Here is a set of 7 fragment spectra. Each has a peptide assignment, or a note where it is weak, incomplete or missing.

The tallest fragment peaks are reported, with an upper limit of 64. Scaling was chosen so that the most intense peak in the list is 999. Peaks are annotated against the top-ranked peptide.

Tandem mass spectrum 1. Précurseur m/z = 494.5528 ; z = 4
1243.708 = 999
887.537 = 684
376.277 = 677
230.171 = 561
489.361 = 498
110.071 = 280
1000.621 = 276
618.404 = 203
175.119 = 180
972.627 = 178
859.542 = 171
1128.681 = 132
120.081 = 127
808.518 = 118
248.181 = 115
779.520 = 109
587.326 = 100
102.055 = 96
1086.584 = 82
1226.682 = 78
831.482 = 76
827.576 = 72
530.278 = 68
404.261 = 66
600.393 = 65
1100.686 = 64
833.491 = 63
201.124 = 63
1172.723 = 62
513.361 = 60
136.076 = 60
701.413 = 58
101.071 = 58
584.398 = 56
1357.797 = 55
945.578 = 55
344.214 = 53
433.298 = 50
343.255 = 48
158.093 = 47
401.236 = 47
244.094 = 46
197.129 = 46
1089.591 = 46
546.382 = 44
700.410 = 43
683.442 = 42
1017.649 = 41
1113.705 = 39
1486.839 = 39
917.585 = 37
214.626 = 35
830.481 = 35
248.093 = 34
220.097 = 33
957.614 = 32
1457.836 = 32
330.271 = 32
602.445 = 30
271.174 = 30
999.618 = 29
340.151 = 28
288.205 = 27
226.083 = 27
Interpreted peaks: 101.071 = Q immonium | 102.055 = E immonium | 230.171 = intact tag | 244.094 = int. QD | 344.214 = b1 | 376.277 = y1 | 401.236 = b2 | 489.361 = y2 | 530.278 = b3 | 600.393 = y3-H2O | 618.404 = y3 | 859.542 = a4 | 887.537 = b4 | 972.627 = a5 | 1000.621 = b5 | 1100.686 = a6 | 1128.681 = b6 | 1226.682 = b7-NH3 | 1243.708 = b7
Proposed sequence: (tmt)-NGEK(tmt)LQDLELK(tmt) at M+1
Certainty: 99%
Cleavages seen: 10 of 10
Precursor neutral mass: 1974.182 Da (M+1 peak)
Residues whose order the peaks leave open: none

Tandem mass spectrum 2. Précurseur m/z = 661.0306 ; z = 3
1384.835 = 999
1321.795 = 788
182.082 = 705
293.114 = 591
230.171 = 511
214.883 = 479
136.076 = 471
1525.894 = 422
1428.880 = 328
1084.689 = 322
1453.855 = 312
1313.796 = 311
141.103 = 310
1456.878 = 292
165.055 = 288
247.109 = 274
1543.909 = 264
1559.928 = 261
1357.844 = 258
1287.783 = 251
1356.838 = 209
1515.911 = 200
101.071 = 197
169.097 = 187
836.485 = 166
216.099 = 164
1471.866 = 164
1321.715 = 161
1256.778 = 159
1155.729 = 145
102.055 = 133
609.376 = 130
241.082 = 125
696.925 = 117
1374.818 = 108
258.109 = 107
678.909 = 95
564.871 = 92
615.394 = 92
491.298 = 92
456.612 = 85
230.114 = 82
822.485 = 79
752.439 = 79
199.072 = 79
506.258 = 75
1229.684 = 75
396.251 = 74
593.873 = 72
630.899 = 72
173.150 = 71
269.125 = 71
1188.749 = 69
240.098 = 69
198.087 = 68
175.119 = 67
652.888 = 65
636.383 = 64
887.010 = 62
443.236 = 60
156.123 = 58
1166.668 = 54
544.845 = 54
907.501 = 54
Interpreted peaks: 101.071 = Q immonium | 102.055 = E immonium | 136.076 = Y immonium | 141.103 = a2 | 169.097 = b2 | 182.082 = y1 | 230.171 = intact tag | 293.114 = y2-H2O | 1084.689 = b7 | 1155.729 = b8 | 1256.778 = b9 | 1356.838 = a10 | 1357.844 = a10 isotope | 1384.835 = b10
Proposed sequence: APSGGK(tmt)K(tmt)ATQASQEY
Certainty: 75%
Precursor neutral mass: 1980.070 Da

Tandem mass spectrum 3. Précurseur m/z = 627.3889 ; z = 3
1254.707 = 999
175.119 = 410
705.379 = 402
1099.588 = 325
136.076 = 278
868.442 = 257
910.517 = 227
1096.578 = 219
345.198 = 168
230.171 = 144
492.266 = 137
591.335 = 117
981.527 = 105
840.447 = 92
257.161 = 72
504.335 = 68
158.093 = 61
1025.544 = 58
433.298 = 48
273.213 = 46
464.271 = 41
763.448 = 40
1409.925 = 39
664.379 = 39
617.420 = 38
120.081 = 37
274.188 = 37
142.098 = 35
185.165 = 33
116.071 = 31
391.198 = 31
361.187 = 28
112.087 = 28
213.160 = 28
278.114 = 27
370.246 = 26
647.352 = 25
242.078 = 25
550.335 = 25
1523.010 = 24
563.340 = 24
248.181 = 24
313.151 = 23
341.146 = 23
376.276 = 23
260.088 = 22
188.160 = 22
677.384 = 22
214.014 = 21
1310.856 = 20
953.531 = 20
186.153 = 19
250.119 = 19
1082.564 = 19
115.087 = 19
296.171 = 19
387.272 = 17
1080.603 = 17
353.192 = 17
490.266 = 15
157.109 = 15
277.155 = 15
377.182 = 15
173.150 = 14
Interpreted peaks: 112.087 = R-NH3 immonium | 230.171 = intact tag | 242.078 = b3-H2O | 260.088 = b3 | 341.146 = b4-H2O | 376.276 = y1 | 433.298 = y2 | 504.335 = y3 | 617.420 = y4
Proposed sequence: GDSVIVVLRNPLIAGK(tmt)
Certainty: 85%
Cleavages seen: 5 of 15
Precursor neutral mass: 1879.145 Da
Residues whose order the peaks leave open: G1-S3, V4-L12

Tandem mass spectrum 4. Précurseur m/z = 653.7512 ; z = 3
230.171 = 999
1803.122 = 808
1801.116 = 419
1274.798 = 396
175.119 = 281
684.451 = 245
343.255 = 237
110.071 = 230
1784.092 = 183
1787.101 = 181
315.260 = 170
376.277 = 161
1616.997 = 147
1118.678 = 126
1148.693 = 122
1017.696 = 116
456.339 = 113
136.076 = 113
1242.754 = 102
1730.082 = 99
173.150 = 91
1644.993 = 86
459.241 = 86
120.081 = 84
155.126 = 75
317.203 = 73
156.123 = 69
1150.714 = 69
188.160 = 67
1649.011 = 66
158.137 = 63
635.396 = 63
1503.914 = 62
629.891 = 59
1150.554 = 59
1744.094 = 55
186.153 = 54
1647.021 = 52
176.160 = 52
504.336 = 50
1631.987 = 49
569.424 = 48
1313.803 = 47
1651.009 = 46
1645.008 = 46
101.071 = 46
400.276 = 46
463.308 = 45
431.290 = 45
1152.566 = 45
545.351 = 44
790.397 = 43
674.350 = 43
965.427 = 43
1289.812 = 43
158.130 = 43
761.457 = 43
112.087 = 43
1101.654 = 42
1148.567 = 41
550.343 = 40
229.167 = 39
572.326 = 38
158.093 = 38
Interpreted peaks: 101.071 = Q immonium | 112.087 = R-NH3 immonium | 158.093 = y1-NH3 | 175.119 = y1 | 230.171 = intact tag | 315.260 = a1 | 343.255 = b1 | 456.339 = b2 | 569.424 = b3 | 684.451 = b4 | 1017.696 = y4 | 1274.798 = y6
Proposed sequence: (tmt)-LLLDQEQK(tmt)K(tmt)R at M+1
Certainty: 99%
Cleavages seen: 6 of 9
Precursor neutral mass: 1958.232 Da (M+1 peak)
Residues whose order the peaks leave open: Q5-E6, Q7-K9

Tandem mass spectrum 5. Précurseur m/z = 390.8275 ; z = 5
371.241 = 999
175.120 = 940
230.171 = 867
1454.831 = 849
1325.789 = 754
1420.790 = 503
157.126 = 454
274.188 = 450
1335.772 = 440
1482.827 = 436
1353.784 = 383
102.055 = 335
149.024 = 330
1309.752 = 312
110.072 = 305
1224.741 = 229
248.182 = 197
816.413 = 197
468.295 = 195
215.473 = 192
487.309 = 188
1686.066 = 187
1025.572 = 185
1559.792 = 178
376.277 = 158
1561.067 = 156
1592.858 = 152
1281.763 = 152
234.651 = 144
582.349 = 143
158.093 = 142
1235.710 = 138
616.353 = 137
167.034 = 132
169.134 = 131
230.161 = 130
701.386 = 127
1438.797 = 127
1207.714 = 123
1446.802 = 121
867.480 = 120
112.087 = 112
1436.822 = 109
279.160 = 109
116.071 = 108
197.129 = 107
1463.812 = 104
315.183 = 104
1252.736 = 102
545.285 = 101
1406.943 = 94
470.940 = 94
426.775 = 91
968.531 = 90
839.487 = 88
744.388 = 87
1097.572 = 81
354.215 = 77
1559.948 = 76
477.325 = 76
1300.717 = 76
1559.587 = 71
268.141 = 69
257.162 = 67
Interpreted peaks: 102.055 = E immonium | 112.087 = R-NH3 immonium | 158.093 = y1-NH3 | 175.120 = y1 | 230.171 = intact tag | 234.651 = y4++ | 257.162 = y2-NH3 | 274.188 = y2 | 354.215 = y3-NH3 | 371.241 = y3 | 468.295 = y4 | 487.309 = b2 | 616.353 = b3 | 1025.572 = b6-NH3 | 1224.741 = a8 | 1235.710 = b8-NH3 | 1252.736 = b8 | 1325.789 = a9 | 1335.772 = b9-H2O | 1353.784 = b9 | 1454.831 = a10 | 1463.812 = y12 | 1482.827 = b10 | 1592.858 = y13
Proposed sequence: K(tmt)EENRRPLTEPPVR
Certainty: 70%
Runners-up: (tmt)-KEENRRPLTEPPVR (25%)
The site of the modification is ambiguous.
Precursor neutral mass: 1949.101 Da

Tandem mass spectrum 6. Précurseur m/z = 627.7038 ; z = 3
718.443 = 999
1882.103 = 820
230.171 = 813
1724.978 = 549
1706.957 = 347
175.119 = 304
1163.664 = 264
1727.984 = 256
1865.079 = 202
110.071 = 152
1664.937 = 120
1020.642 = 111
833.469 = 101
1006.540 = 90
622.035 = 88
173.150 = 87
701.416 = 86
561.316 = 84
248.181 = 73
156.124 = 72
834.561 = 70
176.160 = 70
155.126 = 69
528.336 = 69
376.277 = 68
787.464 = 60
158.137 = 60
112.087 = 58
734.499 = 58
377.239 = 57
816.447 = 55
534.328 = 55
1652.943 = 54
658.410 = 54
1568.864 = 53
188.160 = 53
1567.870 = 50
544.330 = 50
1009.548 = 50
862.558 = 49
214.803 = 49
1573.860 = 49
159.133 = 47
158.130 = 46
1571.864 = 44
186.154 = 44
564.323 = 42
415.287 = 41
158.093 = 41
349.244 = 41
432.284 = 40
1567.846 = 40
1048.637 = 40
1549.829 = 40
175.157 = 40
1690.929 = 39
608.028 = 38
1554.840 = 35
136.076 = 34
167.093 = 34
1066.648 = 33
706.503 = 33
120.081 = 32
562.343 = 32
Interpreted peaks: 112.087 = R-NH3 immonium | 120.081 = F immonium | 158.093 = y1-NH3 | 175.119 = y1 | 230.171 = intact tag | 349.244 = a1 | 377.239 = b1 | 544.330 = int. GK(tmt)E | 622.035 = prec-NH3+++ | 701.416 = y4-NH3 | 706.503 = a2 | 718.443 = y4 | 734.499 = b2 | 816.447 = y5-NH3 | 833.469 = y5 | 834.561 = a3 | 862.558 = b3 | 1020.642 = a4 | 1048.637 = b4 | 1163.664 = b5
Proposed sequence: (tmt)-FK(tmt)QWN(deam)GK(tmt)ER
Certainty: 99%
Cleavages seen: 6 of 8
Precursor neutral mass: 1880.090 Da
Residues whose order the peaks leave open: G6-E8

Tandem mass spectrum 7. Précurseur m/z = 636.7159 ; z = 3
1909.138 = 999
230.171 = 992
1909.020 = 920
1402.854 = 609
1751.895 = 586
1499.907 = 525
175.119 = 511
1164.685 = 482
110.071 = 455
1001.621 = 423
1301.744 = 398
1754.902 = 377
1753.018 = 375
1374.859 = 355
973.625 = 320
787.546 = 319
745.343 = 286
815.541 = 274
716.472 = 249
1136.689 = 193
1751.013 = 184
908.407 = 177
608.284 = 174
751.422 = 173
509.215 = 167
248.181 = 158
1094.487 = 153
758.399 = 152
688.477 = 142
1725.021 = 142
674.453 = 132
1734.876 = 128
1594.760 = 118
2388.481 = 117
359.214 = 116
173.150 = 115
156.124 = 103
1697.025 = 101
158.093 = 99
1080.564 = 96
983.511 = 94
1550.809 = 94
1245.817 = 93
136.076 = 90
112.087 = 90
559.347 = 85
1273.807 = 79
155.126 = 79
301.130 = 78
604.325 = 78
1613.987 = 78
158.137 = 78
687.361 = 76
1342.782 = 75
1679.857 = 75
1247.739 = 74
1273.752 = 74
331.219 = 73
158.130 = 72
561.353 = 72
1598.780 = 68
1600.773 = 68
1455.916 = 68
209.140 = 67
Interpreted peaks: 112.087 = R-NH3 immonium | 136.076 = Y immonium | 158.093 = y1-NH3 | 175.119 = y1 | 230.171 = intact tag | 674.453 = y4 | 751.422 = b4
Proposed sequence: K(tmt)YTELQLEAAK(tmt)R
Certainty: 40%
Runners-up: (tmt)-KYTELQLEAAK(tmt)R (5%)
The site of the modification is ambiguous.
Precursor neutral mass: 1907.126 Da

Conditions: This one is from Homo sapiens. Tryptic digestion, TMT 10-plex labelling of eight samples, pooling, basic reversed-phase HPLC into 12 fractions; each fraction analysed directly for proteome and after phosphopeptide enrichment; HCD on Q Exactive HF-X; MaxQuant/Andromeda peak lists. The sample was digested using trypsin. The instrument used was Q Exactive HF-X. Multiply charged fragments may be listed at their singly charged m/z, since the data were charge-deconvoluted.